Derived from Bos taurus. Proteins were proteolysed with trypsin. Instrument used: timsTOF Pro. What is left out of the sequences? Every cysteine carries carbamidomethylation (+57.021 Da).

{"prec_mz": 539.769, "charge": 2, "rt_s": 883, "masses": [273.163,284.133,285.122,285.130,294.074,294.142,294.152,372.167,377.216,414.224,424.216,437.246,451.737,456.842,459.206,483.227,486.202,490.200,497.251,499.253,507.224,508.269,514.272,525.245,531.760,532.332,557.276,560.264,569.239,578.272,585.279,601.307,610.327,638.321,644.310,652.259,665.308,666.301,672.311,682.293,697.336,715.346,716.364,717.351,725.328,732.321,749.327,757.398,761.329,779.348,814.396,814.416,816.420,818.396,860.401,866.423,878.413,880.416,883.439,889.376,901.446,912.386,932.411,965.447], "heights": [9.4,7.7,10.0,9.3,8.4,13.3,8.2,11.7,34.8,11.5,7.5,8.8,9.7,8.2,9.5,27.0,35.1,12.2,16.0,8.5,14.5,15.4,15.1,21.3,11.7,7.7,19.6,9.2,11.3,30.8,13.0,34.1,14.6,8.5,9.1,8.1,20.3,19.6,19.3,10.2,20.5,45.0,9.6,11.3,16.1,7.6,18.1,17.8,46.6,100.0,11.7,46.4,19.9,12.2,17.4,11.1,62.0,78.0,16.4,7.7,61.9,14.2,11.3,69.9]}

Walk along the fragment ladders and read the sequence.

A precursor at m/z 539.769 with charge 2+ means a neutral mass of 1077.523 Da.

y series, C-terminal residue first, counted from water plus a proton (19.018):
y2 294.152: +275.134 = a gap that fits F + Q, or K + M(+15.99) (order open)
y4 578.272: +284.120 = a gap that fits F + H (order open)
y5 665.308: +87.036 = S
y6 779.348: +114.040 = N
y7 878.413: +99.065 = V
y8 965.447: +87.034 = S
What is left from the last y ion to MH+: 113.08 = L/I

We read the b series from the N-terminus, starting from a proton (1.007):
b 638.321: +637.314 = a stretch of undetermined residues
b 932.411: +294.090 = a gap that fits F + M(+15.99), or M + Y, or M(+15.99) + M(+15.99) (order open)
Mass difference, last b ion to MH+ minus H2O: 128.11 = K

Across the two ladders, b 638.321 to the complement of y 578.272: 137.06 = H
Across the two ladders, b 638.321 to the complement of y 294.152: 147.06 = F
Across the two ladders, b 932.411 to the complement of y 294.152: 147.02 = M(+15.99)

Peptide: LSVNSHFM[Oxidation]K | calculated mass: 1077.528 Da. Telling L from I takes more than these masses.

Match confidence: 0.99
Fragment annotation: 779.348 y6+, 965.447 y8+, 878.413 y7+, 901.446 y8-CH4SO+, 761.329 y6-H2O+, 814.416 y7-CH4SO+, 715.346 y6-CH4SO+, 377.216 y3-CH4SO+, 601.307 y5-CH4SO+, 578.272 y4+, 483.227 y8++, 665.308 y5+, 860.401 y7-H2O+, 514.272 y4-CH4SO+, 610.327 a6+, 372.167 internal SHF, 932.411 b8+, 560.264 y4-H2O+, 638.321 b6+, 294.152 y2+